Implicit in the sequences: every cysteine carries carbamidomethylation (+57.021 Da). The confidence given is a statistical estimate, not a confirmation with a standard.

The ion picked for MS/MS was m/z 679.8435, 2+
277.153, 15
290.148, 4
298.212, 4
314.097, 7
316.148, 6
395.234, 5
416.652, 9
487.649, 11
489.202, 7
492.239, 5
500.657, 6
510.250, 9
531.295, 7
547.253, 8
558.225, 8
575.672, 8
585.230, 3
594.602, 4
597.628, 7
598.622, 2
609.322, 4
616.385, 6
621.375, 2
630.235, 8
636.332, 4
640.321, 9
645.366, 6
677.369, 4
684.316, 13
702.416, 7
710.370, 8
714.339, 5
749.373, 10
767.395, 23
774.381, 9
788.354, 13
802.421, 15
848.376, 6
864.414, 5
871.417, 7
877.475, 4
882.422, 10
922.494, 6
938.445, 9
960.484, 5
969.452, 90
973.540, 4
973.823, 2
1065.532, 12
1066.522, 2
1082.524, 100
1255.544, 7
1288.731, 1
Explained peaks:
395.234 y3
510.250 y4
609.322 y5
710.370 y6
767.395 y7
882.422 y8
969.452 y9
1082.524 y10
277.153 b2
492.239 y4-H2O
749.373 y7-H2O
864.414 y8-H2O
316.148 internal-ISD
Candidates:
1. YLISDGTVDFTK, secure, 99%
PTMs: none
Chemical formula: C62H95N13O21
Calculated mass: 1357.6765 Da
Error: -3.0 ppm
Share of listed intensity explained: 53%
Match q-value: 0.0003

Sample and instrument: The digestion used trypsin. Instrument | timsTOF Pro.